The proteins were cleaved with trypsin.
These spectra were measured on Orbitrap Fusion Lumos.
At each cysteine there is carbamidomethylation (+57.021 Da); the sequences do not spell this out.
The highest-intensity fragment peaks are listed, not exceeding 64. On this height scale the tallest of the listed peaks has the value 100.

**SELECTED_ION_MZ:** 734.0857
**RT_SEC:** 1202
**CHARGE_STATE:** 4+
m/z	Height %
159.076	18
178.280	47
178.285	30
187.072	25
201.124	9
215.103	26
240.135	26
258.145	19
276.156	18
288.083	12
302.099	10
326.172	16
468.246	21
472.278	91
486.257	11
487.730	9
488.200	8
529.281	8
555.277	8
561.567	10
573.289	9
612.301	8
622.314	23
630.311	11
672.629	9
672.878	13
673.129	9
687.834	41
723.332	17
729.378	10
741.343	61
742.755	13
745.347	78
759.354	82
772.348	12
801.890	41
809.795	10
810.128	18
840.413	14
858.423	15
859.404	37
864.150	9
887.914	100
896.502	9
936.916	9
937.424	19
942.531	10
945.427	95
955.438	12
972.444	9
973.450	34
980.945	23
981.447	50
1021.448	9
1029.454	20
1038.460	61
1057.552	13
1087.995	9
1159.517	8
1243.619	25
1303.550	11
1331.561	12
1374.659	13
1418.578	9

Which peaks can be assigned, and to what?
int. GE-28 159.076
int. GE 187.072
int. VD 215.103
b2-18 240.135
b2 258.145
y2 276.156
int. DGD 288.083
int. DAD 302.099
int. PVE 326.172
b4-18 468.246
y4 472.278
b4 486.257
y9^2 529.281
b5-18 555.277
b5 573.289
b6-18 612.301
y11^2 622.314
b6 630.311
y12^2 687.834
b7-18 741.343
y13^2 745.347
b7 759.354
y14^2 801.890
b8-18 840.413
b8 858.423
y15^2 859.404
y16^2 887.914
y17-17^2 936.916
y17-17^2 M+1 937.424
y8 942.531
y17^2 945.427
b9-18 955.438
b9 973.450
y18^2 980.945
y18^2 M+1 981.447
y19-18^2 1029.454
y19^2 1038.460
y9 1057.552
y20^2 1087.995
b11 1159.517
y11 1243.619
b13 1331.561
y12 1374.659

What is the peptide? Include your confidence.
EKLDSGEVDADGDIDMGEDKENVPVEK
Estimated probability: 0.99